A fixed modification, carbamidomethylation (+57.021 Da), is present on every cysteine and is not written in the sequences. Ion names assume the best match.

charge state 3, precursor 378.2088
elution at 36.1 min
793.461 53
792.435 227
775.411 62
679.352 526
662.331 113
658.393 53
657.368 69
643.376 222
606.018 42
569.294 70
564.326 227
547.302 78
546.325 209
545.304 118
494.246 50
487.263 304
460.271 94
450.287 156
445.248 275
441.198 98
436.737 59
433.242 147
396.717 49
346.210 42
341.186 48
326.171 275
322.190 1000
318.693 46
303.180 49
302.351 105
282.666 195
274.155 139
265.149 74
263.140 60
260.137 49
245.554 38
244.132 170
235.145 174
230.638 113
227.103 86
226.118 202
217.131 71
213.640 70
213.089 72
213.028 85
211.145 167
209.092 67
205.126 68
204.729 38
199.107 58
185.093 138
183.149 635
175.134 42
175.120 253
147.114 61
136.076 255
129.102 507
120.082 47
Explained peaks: 120.082 Imm-F | 175.120 y_1 | 183.149 int. PI-CO | 185.093 int. DP-CO | 211.145 int. PI | 213.089 int. DP | 217.131 y_3-NH3++ | 226.118 b_2-H2O | 227.103 b_2-NH3 | 244.132 b_2 | 274.155 y_4-NH3++ | 282.666 y_4++ | 322.190 y_2 | 326.171 int. DPI | 341.186 b_3 | 396.717 y_6++ | 436.737 y_7-NH3++ | 441.198 int. DPID | 445.248 y_7++ | 450.287 y_3 | 494.246 y_8-NH3++ | 547.302 y_4-NH3 | 564.326 y_4 | 569.294 b_5 | 662.331 y_5-NH3 | 679.352 y_5 | 775.411 y_6-NH3 | 792.435 y_6
Peptide: KDPIDNKFR
ID confidence: very strong
Other contenders: none close
PTMs: none; Elemental formula: C50H81N15O15; Theoretical neutral mass: 1131.6037 Da; Share of listed intensity explained: 62%; Cleavages seen: 7 of 8; Species: Saccharomyces cerevisiae; Neutral mass: 1131.605 Da; Order taken from the database: K1-D2

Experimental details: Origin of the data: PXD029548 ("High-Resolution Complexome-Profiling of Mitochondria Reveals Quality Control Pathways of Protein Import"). Derived from Saccharomyces cerevisiae. Recorded for this sample: material: isolated mitochondria; extract: digitonin-solubilised protein complexes, blue native gel slice; fraction: gel slice 113. Protease for the digest: trypsin. What were the spectra measured on? Orbitrap Exploris 480.